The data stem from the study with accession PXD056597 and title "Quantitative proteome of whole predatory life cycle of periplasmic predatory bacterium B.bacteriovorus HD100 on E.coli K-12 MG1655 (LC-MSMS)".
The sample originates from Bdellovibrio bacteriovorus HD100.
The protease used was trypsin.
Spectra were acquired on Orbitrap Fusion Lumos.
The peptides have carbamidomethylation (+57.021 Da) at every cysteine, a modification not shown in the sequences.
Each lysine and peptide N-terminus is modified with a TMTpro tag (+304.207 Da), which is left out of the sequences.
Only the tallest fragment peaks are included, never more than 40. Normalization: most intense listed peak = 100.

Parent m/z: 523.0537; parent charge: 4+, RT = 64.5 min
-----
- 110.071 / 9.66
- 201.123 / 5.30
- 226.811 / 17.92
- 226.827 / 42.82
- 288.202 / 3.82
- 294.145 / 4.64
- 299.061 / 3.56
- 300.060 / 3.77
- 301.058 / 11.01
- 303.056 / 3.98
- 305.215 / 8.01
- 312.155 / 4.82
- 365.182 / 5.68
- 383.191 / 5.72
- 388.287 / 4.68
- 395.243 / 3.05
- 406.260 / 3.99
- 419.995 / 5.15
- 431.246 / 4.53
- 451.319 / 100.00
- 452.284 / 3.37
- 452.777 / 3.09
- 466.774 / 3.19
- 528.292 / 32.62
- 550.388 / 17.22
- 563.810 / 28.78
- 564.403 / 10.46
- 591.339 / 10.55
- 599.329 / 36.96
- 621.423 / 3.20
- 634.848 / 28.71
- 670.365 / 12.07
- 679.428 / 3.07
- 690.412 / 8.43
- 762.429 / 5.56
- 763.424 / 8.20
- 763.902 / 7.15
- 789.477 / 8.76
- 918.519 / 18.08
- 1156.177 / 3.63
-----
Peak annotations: y(1) (451.319), b(9)++ (599.329), b(7)++ (528.292), b(8)++ (563.810), b(10)++ (634.848), b(6) (918.519), b(11)++ (670.365), b(3) (591.339), y(2) (564.403), imm H (110.071), b(5) (789.477), b(4) (690.412), intact tag (305.215), b(1) (406.260), y(3) (679.428)
Top candidate: TANVVEHAAAAADLK [99%]
Modifications: only the fixed ones | Chemical formula: C79[13C]14H155N21[15N]4O28 | Precursor error: +1.6 ppm | Explained intensity: 63% | Backbone bonds with an ion: 13 of 14 | Protein's organism: Bdellovibrio bacteriovorus | Neutral mass: 2088.186 Da